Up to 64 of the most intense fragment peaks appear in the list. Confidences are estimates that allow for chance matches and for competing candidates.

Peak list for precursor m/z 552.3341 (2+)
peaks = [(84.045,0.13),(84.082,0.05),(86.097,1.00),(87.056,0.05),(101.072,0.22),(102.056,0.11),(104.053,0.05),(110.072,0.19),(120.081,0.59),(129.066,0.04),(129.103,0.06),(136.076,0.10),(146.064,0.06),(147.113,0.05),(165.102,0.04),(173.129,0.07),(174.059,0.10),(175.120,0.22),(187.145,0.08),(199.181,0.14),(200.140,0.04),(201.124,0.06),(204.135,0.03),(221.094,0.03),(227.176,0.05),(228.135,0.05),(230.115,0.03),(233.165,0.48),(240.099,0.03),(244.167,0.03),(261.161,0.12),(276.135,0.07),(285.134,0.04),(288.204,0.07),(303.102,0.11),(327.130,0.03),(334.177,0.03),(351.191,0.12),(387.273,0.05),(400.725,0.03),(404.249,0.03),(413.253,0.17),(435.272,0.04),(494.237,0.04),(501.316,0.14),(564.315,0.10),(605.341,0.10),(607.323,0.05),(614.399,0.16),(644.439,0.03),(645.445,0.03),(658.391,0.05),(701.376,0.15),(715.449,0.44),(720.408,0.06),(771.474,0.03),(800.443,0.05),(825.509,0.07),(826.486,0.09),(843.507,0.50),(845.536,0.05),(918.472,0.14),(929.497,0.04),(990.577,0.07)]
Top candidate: LFQTLNVLR - very high
Modifications: none
Chemical formula: C51H86N14O13
Precursor mass error: +3.4 ppm
Explained intensity: 63%
Backbone bonds with an ion: 8 of 8
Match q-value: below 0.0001
Measured neutral mass: 1102.654 Da
Fragment annotation:
175.120: y(1)
288.204: y(2)
387.273: y(3)
501.316: y(4)
614.399: y(5)
715.449: y(6)
843.507: y(7)
990.577: y(8)
261.161: b(2)
826.486: y(7)-NH3
413.253: y(7)-H2O 2+
233.165: a(2)
200.140: internal-LN-CO
228.135: internal-LN
230.115: internal-QT
276.135: internal-FQ
84.045: immonium Q-NH3
86.097: immonium L/I
87.056: immonium N
101.072: immonium Q
120.081: immonium F

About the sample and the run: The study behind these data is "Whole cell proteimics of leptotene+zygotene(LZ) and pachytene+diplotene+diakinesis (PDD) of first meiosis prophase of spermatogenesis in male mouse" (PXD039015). The origin of the sample is Mus musculus. FACS-sorted germ cells lysed in 5% SDS, reduced, alkylated, trypsin digested on S-Trap, StageTip desalted; nanoLC C18 120-min gradient, Q Exactive Plus data-dependent HCD top15, label-free quantification. Cleavage enzyme: trypsin. Mass spectrometer Q Exactive Plus, fragmentation HCD.